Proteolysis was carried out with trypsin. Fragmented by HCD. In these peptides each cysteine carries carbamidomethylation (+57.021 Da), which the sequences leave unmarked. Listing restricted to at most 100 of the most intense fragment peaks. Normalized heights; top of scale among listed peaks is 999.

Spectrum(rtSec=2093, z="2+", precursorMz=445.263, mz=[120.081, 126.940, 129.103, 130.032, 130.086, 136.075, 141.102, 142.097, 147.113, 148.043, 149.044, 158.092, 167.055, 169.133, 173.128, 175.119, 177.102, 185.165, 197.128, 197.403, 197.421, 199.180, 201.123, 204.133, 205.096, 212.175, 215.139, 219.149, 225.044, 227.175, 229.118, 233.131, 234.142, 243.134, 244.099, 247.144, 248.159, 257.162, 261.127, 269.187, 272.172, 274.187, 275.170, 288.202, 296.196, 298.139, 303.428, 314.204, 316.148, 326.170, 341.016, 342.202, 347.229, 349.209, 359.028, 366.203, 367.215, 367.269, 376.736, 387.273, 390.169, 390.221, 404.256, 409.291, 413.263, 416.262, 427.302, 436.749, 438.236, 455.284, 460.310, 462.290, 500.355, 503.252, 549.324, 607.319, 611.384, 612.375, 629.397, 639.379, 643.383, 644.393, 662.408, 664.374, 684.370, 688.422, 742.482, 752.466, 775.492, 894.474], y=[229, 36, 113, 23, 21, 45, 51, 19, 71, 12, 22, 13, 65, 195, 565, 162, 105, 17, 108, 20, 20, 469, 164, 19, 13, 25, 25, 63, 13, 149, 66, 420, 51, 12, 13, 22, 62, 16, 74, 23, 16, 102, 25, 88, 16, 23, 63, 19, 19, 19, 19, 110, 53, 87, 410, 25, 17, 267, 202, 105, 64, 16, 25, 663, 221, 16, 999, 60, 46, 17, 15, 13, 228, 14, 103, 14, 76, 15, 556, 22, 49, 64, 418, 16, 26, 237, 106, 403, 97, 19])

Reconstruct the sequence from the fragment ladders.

A precursor at m/z 445.263 with charge 2+ means a neutral mass of 888.511 Da.

The y ladder begins at 19.018 (water plus a proton) and is read from the C-terminus:
y1 175.119: +156.101 = R
y2 274.187: +99.068 = V
y3 387.273: +113.086 = L/I
y4 500.355: +113.082 = L/I
y5 629.397: +129.042 = E
y6 742.482: +113.085 = L/I
Between the last y ion and the whole peptide (MH+): 147.04 = M(+15.99)

b ladder as read from the N-terminus, with a proton (1.007) as the base:
b2 261.127: +260.120 = perhaps L/I + M(+15.99), or P + Y (order unknown)
b3 390.169: +129.042 = E
b4 503.252: +113.083 = L/I
MH+ - H2O - last b ion: 368.26 = a gap of unknown composition

For the matched peptide, M(ox)IELLVR, the calculated mass is 888.510 Da. The masses do not tell L from I, so that choice is not read from the ladders.

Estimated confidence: high
Fragment annotation: y(1) +R 175.119, y(2) +V 274.187, y(3) +L 387.273, y(4) +L 500.355, y(5) +E 629.397, y(6) +I 742.482, b(2) +M(ox)I 261.127, b(3) +E 390.169, b(4) +L 503.252, y(1)-NH3 158.092, y(2)-NH3 257.162, y(5)-H2O 611.384, y(5)-NH3 612.375, b(2)-CH4SO 197.128, b(3)-CH4SO 326.170, a(2) 233.131, prec-CH4SO^2 413.263, prec-NH3^2 436.749, int ELLV 455.284
Likely also present: TVDLLLSK (2+), giving y(1) 147.113, b(2) 201.123, b(3) 316.148, y(3) 347.229, y(4) 460.310, y(6) 688.422